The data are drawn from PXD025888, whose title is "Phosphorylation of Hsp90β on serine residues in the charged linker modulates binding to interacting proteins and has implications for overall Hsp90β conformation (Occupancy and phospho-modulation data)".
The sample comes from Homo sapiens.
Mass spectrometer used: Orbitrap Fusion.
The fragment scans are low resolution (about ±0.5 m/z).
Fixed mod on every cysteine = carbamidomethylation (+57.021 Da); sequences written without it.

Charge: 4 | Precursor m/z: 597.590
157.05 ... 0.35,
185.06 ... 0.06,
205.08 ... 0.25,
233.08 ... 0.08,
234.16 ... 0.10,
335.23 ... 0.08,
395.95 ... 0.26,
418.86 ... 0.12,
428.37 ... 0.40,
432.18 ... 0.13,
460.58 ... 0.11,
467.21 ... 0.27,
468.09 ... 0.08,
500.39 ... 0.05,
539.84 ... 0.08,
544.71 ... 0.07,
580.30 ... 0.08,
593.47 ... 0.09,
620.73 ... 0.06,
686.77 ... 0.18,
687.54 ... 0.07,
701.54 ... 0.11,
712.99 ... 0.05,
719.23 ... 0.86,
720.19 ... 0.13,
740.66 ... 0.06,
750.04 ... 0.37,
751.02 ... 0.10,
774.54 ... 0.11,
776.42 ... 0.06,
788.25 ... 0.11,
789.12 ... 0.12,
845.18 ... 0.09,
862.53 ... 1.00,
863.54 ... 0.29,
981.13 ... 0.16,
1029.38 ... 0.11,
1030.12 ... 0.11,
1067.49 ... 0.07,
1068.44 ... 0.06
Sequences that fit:
1. TMPPTK(+8.01)PQPPAR(+10.01)PPPPVLPANR(+10.01): very strong, 99%
Modified residues: a heavy SILAC label on K6, a heavy SILAC label on R12 and a heavy SILAC label on R22
Organism: Homo sapiens
Neutral mass: 2386.331 Da
Stretches of unproven order: T1-M2, P7-Q8, P10-R12, P16-V17, P19-N21
Interpreted peaks: 185.06 [y_1], 205.08 [a_2], 233.08 [b_2], 234.16 [y_4 2+], 467.21 [y_4], 468.09 [y_4 iso1], 580.30 [y_5], 593.47 [precursor-H2O 4+], 620.73 [y_17 3+], 686.77 [y_19 3+], 701.54 [y_13 2+], 719.23 [y_20 3+], 750.04 [y_14 2+], 776.42 [y_7], 862.53 [y_16 2+], 981.13 [y_18 2+], 1029.38 [y_19 2+], 1067.49 [y_10]